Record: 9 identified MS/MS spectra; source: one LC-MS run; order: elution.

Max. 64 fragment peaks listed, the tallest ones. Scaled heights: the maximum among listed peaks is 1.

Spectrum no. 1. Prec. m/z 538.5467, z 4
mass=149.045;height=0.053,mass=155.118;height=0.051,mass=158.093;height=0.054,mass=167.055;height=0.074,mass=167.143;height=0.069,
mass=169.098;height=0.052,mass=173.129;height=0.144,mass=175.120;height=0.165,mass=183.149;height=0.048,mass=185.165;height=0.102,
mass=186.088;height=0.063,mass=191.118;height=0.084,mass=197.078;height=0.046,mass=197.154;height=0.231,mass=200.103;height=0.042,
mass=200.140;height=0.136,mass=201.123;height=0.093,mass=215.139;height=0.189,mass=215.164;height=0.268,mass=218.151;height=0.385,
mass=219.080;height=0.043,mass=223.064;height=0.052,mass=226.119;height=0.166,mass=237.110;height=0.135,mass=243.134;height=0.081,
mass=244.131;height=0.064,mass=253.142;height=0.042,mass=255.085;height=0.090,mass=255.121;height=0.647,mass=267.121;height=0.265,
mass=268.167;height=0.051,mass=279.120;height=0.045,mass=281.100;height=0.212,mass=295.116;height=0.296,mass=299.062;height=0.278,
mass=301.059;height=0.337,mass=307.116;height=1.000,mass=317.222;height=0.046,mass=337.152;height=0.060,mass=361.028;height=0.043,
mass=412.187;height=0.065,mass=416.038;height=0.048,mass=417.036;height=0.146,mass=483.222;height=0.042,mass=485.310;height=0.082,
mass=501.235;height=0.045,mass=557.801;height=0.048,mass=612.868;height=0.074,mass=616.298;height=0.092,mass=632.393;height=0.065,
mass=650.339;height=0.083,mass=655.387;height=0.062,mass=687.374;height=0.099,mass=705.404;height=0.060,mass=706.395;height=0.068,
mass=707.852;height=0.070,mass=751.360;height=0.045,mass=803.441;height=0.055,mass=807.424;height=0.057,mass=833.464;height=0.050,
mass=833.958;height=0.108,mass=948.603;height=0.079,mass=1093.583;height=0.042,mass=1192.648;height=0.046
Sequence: IEDKGAQADQFPRPLPAVAK
ID confidence: 90%
PTMs: none
Explained intensity: 15%
Backbone bonds with an ion: 7 of 19
Peak annotations: 218.151 y2; 317.222 y3; 485.310 y5; 948.603 y9; 705.404 y13^2+; 833.464 y16^2+; 243.134 b2; 200.140 y2-18; 201.123 y2-17; 215.139 a2

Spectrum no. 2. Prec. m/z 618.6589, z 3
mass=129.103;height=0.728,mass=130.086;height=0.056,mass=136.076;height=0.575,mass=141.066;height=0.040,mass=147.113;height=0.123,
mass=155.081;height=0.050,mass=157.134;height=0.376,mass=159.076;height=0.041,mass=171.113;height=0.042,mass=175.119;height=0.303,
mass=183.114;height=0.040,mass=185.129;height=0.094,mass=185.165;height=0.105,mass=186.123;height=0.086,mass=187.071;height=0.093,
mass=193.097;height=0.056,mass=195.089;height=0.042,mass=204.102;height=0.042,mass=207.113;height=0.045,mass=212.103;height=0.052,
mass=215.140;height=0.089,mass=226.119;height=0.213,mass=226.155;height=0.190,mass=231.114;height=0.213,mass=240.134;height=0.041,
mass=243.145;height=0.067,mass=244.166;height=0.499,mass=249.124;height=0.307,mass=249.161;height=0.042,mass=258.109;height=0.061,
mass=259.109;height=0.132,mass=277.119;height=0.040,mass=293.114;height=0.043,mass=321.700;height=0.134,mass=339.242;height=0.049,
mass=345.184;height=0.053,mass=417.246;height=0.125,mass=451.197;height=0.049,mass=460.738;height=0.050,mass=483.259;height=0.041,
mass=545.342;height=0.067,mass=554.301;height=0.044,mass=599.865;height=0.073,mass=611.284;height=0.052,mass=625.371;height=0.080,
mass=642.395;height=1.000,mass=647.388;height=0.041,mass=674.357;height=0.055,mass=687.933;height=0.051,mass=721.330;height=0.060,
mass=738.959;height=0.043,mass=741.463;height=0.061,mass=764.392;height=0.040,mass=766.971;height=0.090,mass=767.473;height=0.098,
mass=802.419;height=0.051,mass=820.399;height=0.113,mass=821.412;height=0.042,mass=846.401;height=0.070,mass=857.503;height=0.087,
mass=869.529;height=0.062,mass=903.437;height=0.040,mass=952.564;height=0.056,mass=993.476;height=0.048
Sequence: EFGYKNVM[Oxidation]QVPKLER
ID confidence: 99%
PTMs: oxidation on M8
Explained intensity: 40%
Backbone bonds with an ion: 7 of 14
Peak annotations: 175.119 y1; 417.246 y3; 545.342 y4; 642.395 y5; 321.700 y5^2+; 741.463 y6; 869.529 y7; 277.119 b2; 625.371 y5-17; 952.564 y8-64; 259.109 b2-18; 721.330 b6-18; 820.399 b7-18; 249.124 a2; 339.242 PKL internal; 136.076 Imm-Y

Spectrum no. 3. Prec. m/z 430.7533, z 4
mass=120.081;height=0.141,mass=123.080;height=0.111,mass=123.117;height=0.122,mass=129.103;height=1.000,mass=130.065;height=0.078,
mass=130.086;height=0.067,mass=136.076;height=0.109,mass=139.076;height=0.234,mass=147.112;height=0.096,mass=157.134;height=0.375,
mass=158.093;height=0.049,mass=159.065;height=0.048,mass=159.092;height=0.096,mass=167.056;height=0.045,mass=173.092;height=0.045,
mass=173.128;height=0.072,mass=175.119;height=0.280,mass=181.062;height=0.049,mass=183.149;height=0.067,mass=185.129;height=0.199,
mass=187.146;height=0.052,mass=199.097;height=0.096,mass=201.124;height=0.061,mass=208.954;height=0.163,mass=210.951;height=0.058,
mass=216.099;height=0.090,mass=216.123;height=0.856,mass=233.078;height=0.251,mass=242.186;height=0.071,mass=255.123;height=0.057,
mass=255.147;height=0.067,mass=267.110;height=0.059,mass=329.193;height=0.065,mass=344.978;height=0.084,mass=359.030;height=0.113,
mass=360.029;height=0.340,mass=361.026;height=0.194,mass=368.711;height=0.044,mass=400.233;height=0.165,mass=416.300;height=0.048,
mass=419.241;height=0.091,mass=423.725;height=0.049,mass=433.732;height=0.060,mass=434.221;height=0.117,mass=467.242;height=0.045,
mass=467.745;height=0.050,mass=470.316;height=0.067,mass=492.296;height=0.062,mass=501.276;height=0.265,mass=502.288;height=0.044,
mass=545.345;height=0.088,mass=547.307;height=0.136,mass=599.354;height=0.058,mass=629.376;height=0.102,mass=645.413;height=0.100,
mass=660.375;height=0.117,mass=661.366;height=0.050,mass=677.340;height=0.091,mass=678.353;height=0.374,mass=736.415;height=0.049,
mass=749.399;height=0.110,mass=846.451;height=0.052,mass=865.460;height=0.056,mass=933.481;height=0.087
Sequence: LTDRLLHELKTAGRP
ID confidence: 90%
PTMs: none
Explained intensity: 9%
Backbone bonds with an ion: 5 of 14
Peak annotations: 329.193 y3; 400.233 y4; 501.276 y5; 629.376 y6; 599.354 b5; 255.147 y2-17; 187.146 a2

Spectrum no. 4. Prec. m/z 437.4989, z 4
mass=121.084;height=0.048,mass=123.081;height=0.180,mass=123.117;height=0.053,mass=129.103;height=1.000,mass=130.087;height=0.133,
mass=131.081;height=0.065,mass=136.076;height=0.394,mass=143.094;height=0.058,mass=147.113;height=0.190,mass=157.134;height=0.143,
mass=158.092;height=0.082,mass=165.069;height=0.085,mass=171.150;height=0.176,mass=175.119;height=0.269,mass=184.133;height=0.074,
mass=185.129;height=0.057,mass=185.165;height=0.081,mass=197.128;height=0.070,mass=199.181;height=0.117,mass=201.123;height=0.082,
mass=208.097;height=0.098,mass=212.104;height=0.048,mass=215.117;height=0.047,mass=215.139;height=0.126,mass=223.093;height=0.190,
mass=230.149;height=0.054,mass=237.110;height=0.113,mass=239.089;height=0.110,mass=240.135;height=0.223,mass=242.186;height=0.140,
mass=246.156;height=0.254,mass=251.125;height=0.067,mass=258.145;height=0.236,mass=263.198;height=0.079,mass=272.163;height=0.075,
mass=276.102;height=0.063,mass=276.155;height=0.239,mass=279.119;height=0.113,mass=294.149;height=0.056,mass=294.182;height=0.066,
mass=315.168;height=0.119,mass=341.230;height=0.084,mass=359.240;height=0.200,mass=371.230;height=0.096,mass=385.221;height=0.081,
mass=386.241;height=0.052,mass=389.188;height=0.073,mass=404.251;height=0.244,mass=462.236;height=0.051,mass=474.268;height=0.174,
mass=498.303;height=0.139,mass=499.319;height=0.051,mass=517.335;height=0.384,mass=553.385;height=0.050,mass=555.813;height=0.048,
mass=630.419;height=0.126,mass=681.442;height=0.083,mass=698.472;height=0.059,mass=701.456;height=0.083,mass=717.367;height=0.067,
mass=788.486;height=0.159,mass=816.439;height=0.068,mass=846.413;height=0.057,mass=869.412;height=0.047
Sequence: M[Oxidation]QIKAEEISAIIKEK
ID confidence: 99%
PTMs: oxidation on M1
Explained intensity: 40%
Backbone bonds with an ion: 11 of 14
Peak annotations: 147.113 y1; 276.155 y2; 404.251 y3; 517.335 y4; 630.419 y5; 701.456 y6; 788.486 y7; 276.102 b2; 389.188 b3; 717.367 b6; 846.413 b7; 129.103 y1-18; 130.087 y1-17; 258.145 y2-18; 386.241 y3-18; 499.319 y4-18; 212.104 b2-64; 272.163 ISA internal; 371.230 IKE internal

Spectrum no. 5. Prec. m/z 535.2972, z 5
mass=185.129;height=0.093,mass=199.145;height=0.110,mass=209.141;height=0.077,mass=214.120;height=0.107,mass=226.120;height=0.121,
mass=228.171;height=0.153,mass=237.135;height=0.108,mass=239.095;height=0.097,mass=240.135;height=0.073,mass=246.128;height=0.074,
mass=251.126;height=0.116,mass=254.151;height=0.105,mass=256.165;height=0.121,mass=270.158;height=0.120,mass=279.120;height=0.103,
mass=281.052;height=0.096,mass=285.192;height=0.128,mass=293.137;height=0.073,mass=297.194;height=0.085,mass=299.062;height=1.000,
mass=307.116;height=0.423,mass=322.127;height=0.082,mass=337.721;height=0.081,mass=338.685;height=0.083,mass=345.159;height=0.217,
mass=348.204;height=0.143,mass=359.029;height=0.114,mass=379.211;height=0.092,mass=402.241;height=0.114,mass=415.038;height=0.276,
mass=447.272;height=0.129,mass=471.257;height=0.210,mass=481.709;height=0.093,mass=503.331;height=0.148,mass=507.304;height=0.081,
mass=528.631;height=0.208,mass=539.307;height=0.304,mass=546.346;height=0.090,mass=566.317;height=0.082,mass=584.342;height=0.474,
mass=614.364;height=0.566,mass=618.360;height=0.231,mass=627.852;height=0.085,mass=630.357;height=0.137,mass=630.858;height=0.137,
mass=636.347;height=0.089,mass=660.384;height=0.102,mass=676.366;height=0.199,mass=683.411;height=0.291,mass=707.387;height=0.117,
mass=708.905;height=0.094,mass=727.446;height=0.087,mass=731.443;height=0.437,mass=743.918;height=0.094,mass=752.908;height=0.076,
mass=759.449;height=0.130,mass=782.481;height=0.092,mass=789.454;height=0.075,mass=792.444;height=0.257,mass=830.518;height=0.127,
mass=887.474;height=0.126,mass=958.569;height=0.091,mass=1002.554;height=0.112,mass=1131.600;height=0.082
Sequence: KAGVDLVVVDTAHGHSQQVLDTVKR
ID confidence: 90%
PTMs: none
Explained intensity: 22%
Backbone bonds with an ion: 10 of 24
Peak annotations: 503.331 y4; 618.360 y5; 731.443 y6; 830.518 y7; 958.569 y8; 752.908 y13^2+; 471.257 b5; 584.342 b6; 683.411 b7; 782.481 b8; 240.135 b3-17

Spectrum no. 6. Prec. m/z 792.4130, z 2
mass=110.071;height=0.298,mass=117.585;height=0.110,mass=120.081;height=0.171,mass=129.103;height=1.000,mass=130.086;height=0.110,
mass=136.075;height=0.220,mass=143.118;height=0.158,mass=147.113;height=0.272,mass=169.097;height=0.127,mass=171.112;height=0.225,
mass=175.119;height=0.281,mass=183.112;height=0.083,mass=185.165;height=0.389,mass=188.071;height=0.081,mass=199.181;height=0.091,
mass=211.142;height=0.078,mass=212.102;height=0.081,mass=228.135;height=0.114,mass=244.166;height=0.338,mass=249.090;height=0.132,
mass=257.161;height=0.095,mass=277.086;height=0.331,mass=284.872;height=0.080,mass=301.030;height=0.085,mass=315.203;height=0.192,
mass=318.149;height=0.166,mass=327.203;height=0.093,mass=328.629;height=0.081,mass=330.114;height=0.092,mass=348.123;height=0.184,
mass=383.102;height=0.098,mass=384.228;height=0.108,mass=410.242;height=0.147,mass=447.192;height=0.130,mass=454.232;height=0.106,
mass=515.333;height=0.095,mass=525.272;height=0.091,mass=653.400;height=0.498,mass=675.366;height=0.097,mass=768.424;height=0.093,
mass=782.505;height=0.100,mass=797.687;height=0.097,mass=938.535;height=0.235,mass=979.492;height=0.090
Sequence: AVM[Oxidation]EAQGLDPAGLAPK
ID confidence: 99%
PTMs: oxidation on M3
Explained intensity: 51%
Backbone bonds with an ion: 9 of 15
Peak annotations: 147.113 y1; 244.166 y2; 315.203 y3; 653.400 y7; 768.424 y8; 938.535 y10; 171.112 b2; 318.149 b3; 447.192 b4; 129.103 y1-18; 130.086 y1-17; 454.232 b5-64; 143.118 a2; 330.114 M[Oxidation]EA-18 internal; 348.123 M[Oxidation]EA internal; 410.242 PAGLA internal

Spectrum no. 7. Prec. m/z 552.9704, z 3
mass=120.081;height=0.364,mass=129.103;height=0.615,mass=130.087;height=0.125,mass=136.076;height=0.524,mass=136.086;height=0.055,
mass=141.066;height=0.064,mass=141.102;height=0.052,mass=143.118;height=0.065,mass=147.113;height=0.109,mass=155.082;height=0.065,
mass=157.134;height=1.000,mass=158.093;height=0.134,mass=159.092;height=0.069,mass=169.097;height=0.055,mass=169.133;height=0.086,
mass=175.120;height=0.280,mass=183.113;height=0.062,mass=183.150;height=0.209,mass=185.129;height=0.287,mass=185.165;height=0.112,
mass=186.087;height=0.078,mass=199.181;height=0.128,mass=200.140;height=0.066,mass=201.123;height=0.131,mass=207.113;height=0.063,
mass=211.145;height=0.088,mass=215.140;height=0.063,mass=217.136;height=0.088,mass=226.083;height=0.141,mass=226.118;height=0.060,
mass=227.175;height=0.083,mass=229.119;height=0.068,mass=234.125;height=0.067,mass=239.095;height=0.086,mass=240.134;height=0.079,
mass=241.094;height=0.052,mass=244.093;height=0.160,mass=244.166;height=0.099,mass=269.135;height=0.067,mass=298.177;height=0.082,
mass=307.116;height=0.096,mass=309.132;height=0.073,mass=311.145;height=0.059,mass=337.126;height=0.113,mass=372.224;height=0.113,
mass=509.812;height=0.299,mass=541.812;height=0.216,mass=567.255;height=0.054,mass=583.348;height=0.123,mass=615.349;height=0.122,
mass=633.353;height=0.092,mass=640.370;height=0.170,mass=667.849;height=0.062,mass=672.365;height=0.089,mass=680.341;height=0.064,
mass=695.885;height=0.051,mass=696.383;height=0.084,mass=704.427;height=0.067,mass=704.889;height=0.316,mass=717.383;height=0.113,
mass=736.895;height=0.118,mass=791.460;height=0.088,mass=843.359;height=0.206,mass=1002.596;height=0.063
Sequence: AIENFPISPLRM[Oxidation]PR
ID confidence: 90%
PTMs: oxidation on M12
Explained intensity: 40%
Backbone bonds with an ion: 5 of 13
Peak annotations: 175.120 y1; 541.812 y9^2+; 615.349 y10^2+; 672.365 y11^2+; 736.895 y12^2+; 185.129 b2; 158.093 y1-17; 509.812 y9-64^2+; 583.348 y10-64^2+; 640.370 y11-64^2+; 704.889 y12-64^2+; 157.134 a2; 298.177 PIS internal; 120.081 Imm-F

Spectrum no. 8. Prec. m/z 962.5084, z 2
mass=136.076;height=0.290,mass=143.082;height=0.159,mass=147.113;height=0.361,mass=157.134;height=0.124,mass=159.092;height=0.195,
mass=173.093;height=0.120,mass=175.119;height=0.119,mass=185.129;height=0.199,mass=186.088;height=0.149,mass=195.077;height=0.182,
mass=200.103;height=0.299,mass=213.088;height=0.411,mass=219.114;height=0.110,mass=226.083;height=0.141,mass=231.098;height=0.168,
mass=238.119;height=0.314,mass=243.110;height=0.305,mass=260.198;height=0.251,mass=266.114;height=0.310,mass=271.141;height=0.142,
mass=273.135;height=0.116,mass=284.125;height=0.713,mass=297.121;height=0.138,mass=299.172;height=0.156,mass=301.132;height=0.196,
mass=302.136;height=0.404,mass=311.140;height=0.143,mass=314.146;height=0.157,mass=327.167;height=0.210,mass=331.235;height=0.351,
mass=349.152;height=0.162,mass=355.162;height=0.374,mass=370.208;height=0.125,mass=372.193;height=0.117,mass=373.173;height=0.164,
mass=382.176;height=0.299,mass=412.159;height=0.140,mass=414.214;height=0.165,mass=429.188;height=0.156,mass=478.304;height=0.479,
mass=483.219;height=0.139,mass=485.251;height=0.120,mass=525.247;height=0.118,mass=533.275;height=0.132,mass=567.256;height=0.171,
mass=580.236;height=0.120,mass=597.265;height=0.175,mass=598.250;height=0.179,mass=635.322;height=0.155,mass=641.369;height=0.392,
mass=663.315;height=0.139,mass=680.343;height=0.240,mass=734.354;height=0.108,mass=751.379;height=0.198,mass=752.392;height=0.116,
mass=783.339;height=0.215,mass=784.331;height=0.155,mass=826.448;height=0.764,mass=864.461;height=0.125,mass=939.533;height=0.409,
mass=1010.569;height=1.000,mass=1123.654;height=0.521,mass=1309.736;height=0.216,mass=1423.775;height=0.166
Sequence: ETAAQNWIALGQYFAIK
ID confidence: 99%
PTMs: none
Explained intensity: 78%
Backbone bonds with an ion: 14 of 16
Peak annotations: 147.113 y1; 260.198 y2; 331.235 y3; 478.304 y4; 641.369 y5; 826.448 y7; 939.533 y8; 1010.569 y9; 1123.654 y10; 1309.736 y11; 1423.775 y12; 231.098 b2; 302.136 b3; 373.173 b4; 213.088 b2-18; 284.125 b3-18; 355.162 b4-18; 483.219 b5-18; 597.265 b6-18; 598.250 b6-17; 783.339 b7-18; 784.331 b7-17; 143.082 AA internal; 157.134 IA-28 internal; 173.093 TA internal; 185.129 IA internal; 186.088 GQ internal; 200.103 AQ internal; 219.114 FA internal; 243.110 QN internal; 271.141 AAQ internal; 273.135 NW-28 internal; 299.172 LGQ internal; 301.132 NW internal; 311.140 YF internal; 314.146 AQN internal; 349.152 GQY internal; 370.208 ALGQ internal; 382.176 YFA internal; 414.214 NWI internal; 429.188 QNW internal; 485.251 NWIA internal; 136.076 Imm-Y; 159.092 Imm-W

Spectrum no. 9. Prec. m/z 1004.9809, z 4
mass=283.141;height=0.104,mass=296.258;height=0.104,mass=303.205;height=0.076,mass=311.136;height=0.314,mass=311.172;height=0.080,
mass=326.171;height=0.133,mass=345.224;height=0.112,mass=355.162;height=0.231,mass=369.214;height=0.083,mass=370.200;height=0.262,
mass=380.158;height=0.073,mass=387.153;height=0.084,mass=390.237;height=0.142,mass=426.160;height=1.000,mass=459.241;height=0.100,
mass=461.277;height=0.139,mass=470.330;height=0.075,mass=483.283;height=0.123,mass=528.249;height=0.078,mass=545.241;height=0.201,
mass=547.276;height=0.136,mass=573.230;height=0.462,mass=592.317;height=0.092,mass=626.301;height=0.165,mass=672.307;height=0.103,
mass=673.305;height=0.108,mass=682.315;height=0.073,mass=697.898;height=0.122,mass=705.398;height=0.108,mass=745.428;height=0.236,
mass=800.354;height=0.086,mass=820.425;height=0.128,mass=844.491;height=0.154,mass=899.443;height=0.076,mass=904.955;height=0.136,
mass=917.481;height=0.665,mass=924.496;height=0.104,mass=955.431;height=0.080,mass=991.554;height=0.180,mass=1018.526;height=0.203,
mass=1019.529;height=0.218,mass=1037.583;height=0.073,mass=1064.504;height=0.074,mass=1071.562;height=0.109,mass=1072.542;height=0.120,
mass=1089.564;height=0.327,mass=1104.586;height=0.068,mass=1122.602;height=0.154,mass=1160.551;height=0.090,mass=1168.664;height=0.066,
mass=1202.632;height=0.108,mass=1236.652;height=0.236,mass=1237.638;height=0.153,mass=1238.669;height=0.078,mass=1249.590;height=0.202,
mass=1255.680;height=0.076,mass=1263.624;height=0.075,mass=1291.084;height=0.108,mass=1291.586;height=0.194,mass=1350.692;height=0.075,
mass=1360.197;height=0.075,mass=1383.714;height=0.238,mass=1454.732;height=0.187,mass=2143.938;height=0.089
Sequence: [Gln->pyro-Glu]-QAGADFVGADDLMEKIKGGWMDFDYAIATPDLMASVGK
ID confidence: 90%
PTMs: cyclisation to pyroglutamate on the N-terminus
Explained intensity: 53%
Backbone bonds with an ion: 16 of 37
Peak annotations: 303.205 y3; 390.237 y4; 461.277 y5; 592.317 y6; 705.398 y7; 820.425 y8; 917.481 y9; 459.241 y9^2+; 1018.526 y10; 1089.564 y11; 1202.632 y12; 311.136 b4; 426.160 b5; 573.230 b6; 672.307 b7; 800.354 b9; 1291.084 b24^2+; 1071.562 y11-18; 1072.542 y11-17; 1255.680 y13-18; 283.141 a4; 545.241 a6; 326.171 PDL internal; 528.249 PDLMA internal; 1019.529 y10 M+1; 1291.586 b24^2+ M+1
Further peaks fit a co-eluting peptide: VTPEQAFNMFVSALEVAR [z=2] - 345.224 y3; 745.428 y7; 844.491 y8; 991.554 y9; 1122.602 y10; 1383.714 y12

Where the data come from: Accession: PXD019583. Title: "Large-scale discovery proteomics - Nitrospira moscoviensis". The material is from Nitrospira moscoviensis. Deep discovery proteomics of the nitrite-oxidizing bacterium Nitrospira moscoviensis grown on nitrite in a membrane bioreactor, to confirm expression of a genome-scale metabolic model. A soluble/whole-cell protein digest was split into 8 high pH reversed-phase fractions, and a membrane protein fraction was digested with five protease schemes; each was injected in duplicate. Soluble proteins: bead/sonication lysis, TCA precipitation, urea, DTT/IAM, trypsin, high pH RP fractionation (8 fractions). Membranes: French press, ultracentrifugation, DDM solubilisation, LysC/trypsin/chymotrypsin digests, Oasis HLB. Nano-LC DDA on Q Exactive Plus, duplicate injections. Experimental condition: strain: M-1; genome: NZ_CP011801.1; material: cells; medium: NOB mineral salts medium with nitrite; setting: membrane bioreactor, steady state; extract: membrane protein fraction (DDM solubilised). Protease for the digest: trypsin.